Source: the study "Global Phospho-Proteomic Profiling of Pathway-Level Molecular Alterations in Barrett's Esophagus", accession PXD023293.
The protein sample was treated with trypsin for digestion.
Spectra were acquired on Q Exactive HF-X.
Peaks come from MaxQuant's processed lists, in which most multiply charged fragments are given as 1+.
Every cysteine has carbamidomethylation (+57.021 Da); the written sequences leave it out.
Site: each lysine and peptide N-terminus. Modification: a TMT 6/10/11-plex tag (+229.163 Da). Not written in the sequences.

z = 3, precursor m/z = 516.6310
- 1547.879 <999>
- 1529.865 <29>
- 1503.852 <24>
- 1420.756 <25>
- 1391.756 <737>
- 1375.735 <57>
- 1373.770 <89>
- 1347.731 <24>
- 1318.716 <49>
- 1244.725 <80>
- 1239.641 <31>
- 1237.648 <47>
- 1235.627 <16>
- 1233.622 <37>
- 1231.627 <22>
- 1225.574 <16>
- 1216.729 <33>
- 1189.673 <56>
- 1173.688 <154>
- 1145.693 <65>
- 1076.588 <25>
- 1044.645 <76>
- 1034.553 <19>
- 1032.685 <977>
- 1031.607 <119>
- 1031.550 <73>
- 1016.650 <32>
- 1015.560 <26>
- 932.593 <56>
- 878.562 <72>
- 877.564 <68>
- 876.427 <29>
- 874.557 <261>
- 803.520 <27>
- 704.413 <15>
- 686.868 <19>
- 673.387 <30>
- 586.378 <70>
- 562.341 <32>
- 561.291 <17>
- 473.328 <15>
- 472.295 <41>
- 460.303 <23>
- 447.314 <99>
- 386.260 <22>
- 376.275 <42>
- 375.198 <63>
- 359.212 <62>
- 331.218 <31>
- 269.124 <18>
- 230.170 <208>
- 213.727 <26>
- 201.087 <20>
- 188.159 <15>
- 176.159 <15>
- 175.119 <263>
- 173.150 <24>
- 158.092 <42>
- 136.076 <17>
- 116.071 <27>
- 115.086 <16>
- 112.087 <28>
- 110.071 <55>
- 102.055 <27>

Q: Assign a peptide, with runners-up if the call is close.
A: ELTNKEAER
Conf.: 99%
Not ruled out: -

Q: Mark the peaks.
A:
102.06,E immonium
112.09,R-NH3 immonium
158.09,y1-NH3
175.12,y1
230.17,cleaved tag
331.22,a1
359.21,b1
375.20,y3
472.30,b2
1016.65,a5
1044.65,b5
1076.59,y7
1145.69,a6
1173.69,b6
1189.67,y8
1216.73,a7
1244.73,b7
1373.77,b8
1547.88,prec